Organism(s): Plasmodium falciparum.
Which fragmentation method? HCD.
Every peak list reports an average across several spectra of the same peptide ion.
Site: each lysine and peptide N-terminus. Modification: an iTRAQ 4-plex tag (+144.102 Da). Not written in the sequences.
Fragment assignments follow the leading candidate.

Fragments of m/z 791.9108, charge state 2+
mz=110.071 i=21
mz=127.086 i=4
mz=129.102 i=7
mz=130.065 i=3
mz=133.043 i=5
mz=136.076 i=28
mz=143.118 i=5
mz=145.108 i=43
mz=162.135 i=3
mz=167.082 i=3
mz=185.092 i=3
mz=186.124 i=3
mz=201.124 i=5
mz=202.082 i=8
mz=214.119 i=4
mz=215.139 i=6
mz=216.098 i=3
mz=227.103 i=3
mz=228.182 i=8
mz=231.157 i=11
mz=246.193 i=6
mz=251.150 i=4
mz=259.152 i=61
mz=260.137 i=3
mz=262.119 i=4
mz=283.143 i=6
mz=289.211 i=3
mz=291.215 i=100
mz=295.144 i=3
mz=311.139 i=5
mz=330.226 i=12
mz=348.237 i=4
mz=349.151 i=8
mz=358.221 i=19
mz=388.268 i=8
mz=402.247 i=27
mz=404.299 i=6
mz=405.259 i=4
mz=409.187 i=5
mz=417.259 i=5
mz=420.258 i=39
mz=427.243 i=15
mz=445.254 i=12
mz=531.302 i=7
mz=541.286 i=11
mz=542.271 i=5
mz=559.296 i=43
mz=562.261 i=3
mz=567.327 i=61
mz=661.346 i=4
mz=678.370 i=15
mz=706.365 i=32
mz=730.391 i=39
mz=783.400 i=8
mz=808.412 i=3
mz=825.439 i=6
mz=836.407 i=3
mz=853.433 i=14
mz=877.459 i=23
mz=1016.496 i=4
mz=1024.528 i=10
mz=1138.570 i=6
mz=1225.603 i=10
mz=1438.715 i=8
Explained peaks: 291.22 y1 +K, 420.26 y2 +E, 567.33 y3 +F, 730.39 y4 +Y, 877.46 y5 +F, 1024.53 y6 +F, 1138.57 y7 +N, 1225.60 y8 +S, 259.15 b1 +N, 358.22 b2 +V, 445.25 b3 +S, 559.30 b4 +N, 706.37 b5 +F, 853.43 b6 +F, 1016.50 b7 +Y, 402.25 y2-H2O, 427.24 b3-H2O, 541.29 b4-H2O, 542.27 b4-NH3, 836.41 b6-NH3, 231.16 a1, 330.23 a2, 417.26 a3, 531.30 a4, 678.37 a5, 825.44 a6, 783.40 precursor-NH3++, 202.08 int(SN), 262.12 int(NF), 283.14 int(FY-CO), 295.14 int(FF), 311.14 int(FY), 349.15 int(SNF), 409.19 int(NFF), 136.08 immonium Y, 145.11 whole tag
Call: NVSNFFYFEK
Probability: 99%
Mods: only the fixed ones
Elemental formula: C71[13C]6H107N15[15N]2O19
Theoretical neutral mass: 1581.8071 Da
Matched intensity: 83%